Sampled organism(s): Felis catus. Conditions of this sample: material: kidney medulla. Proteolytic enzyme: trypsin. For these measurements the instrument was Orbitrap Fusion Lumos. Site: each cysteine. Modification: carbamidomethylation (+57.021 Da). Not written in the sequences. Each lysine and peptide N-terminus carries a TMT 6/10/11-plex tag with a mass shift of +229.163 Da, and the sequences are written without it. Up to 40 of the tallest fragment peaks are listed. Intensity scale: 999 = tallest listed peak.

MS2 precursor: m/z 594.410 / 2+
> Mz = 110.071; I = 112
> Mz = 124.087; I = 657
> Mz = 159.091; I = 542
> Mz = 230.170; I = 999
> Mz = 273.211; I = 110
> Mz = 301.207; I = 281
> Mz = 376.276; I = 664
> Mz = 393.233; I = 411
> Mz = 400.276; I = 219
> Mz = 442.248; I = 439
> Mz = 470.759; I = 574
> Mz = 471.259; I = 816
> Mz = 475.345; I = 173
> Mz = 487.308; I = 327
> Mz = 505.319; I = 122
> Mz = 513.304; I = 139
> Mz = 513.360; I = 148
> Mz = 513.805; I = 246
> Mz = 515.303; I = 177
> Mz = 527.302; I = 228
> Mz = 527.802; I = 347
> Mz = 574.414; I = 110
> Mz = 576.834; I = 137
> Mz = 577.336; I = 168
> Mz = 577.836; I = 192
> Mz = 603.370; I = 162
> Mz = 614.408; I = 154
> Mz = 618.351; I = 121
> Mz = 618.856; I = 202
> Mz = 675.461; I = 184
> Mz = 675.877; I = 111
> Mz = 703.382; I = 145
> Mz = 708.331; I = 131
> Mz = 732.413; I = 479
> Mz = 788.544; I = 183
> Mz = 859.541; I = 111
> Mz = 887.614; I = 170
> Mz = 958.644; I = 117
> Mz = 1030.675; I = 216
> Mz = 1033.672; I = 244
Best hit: AVLTVVK (confidence 0.99)
Elemental formula: C50[13C]8H104N10[15N]2O13
Order not shown by the fragments: none
Identified fragments: intact tag at 230.170 | a(1) at 273.211 | b(1) at 301.207 | y(1) at 376.276 | b(2) at 400.276 | y(2) at 475.345 | b(3) at 513.360 | y(3) at 574.414 | b(4) at 614.408 | y(4) at 675.461 | y(5) at 788.544 | y(6) at 887.614